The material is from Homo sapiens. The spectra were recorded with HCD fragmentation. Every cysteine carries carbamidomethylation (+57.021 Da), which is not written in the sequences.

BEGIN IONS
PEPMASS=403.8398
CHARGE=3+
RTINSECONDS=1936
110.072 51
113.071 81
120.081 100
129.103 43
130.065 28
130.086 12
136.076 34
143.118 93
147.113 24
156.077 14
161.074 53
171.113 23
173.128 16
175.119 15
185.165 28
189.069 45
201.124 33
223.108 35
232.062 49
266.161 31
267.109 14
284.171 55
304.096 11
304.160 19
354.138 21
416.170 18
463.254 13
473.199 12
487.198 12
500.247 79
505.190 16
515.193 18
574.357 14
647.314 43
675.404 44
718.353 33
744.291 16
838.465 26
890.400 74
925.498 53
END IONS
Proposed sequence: MGMGDAFSEHK [very high, 99%]
Calculated monoisotopic mass: 1208.4954 Da; Explained intensity: 49%; Cleavages seen: 7 of 10; From protein: Serpin B13 (SERPINB13, Q9UIV8); Protein's organism: Homo sapiens; Measured neutral mass: 1208.498 Da
Assigned peaks:
120.081: Imm-F
500.247: y4
890.400: y8
284.171: y2
161.074: a2
110.072: Imm-H
189.069: b2
129.103: y1-H2O
647.314: y5
718.353: y6
266.161: y2-H2O
147.113: y1
354.138: int. SEH
267.109: int. EH
130.086: y1-NH3
304.096: int. MGD